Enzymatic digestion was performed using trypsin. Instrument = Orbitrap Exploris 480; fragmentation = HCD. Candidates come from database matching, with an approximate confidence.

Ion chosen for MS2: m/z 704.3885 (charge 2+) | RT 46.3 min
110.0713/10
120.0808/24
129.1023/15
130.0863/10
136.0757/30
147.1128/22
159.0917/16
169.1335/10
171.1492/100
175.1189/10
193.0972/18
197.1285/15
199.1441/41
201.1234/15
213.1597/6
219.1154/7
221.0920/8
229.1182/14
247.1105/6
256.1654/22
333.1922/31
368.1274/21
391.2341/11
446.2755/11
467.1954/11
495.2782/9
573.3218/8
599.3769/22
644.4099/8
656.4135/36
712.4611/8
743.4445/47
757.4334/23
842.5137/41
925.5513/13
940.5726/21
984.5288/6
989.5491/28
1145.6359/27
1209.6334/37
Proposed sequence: VVGYM[Oxidation]VSPLLWK
Chance of being right: 0.99
Calculated monoisotopic mass: 1406.7632 Da
Error: -0.5 ppm
Share of listed intensity explained: 74%
Bond coverage: 9 of 11
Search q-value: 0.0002
Stretches of unproven order: P8-L9
Explained peaks:
110.0713/10 (unknown)
120.0808/24 (unknown)
129.1023/15 (y1-H2O)
130.0863/10 (y1-NH3)
136.0757/30 (immonium Y)
147.1128/22 (y1)
159.0917/16 (immonium W)
169.1335/10 (unknown)
171.1492/100 (a2)
175.1189/10 (unknown)
193.0972/18 (int GY-CO)
197.1285/15 (unknown)
199.1441/41 (b2)
201.1234/15 (unknown)
213.1597/6 (unknown)
219.1154/7 (int M[Oxidation]V-CO)
221.0920/8 (int GY)
229.1182/14 (unknown)
247.1105/6 (int M[Oxidation]V)
256.1654/22 (b3)
333.1922/31 (y2)
368.1274/21 (int GYM[Oxidation])
391.2341/11 (unknown)
446.2755/11 (y3)
467.1954/11 (int VGYM[Oxidation])
495.2782/9 (y8++)
573.3218/8 (unknown)
599.3769/22 (unknown)
644.4099/8 (unknown)
656.4135/36 (y5)
712.4611/8 (unknown)
743.4445/47 (y6)
757.4334/23 (unknown)
842.5137/41 (y7)
925.5513/13 (y8-CH4SO)
940.5726/21 (unknown)
984.5288/6 (unknown)
989.5491/28 (y8)
1145.6359/27 (y10-CH4SO)
1209.6334/37 (y10)